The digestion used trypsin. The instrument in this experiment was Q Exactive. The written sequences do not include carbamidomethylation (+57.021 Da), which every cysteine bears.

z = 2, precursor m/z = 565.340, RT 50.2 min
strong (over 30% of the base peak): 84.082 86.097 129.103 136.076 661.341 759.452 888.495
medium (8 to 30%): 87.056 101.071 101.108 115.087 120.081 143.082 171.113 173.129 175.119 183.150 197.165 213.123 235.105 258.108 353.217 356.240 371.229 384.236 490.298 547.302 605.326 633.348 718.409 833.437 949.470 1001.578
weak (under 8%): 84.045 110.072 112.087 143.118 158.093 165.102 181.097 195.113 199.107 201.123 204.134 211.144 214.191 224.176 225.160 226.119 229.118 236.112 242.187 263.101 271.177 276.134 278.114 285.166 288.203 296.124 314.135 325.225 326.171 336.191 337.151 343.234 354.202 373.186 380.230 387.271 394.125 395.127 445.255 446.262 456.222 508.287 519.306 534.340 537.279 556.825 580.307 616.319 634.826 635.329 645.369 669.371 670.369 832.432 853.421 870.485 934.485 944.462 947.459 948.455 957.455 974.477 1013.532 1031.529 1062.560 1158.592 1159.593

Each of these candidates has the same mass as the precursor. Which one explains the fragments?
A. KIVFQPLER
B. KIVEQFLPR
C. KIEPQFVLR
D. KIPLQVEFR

KIEPQFVLR, listed as C. Matching b and y ions: 4 for A, 4 for B, 10 for C and 4 for D.

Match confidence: 99%
Peak annotations:
175.119 → y1
288.203 → y2
387.271 → y3
534.340 → y4
759.452 → y6
380.230 → y6++
888.495 → y7
1001.578 → y8
242.187 → b2
371.229 → b3
158.093 → y1-NH3
271.177 → y2-NH3
645.369 → y5-NH3
870.485 → y7-H2O
224.176 → b2-H2O
225.160 → b2-NH3
353.217 → b3-H2O
354.202 → b3-NH3
101.108 → a1
214.191 → a2
343.234 → a3
556.825 → p-NH3++
373.186 → int PQF
84.045 → imm E-H2O
84.082 → imm K-NH3
86.097 → imm L/I
101.071 → imm Q
112.087 → imm R-NH3
120.081 → imm F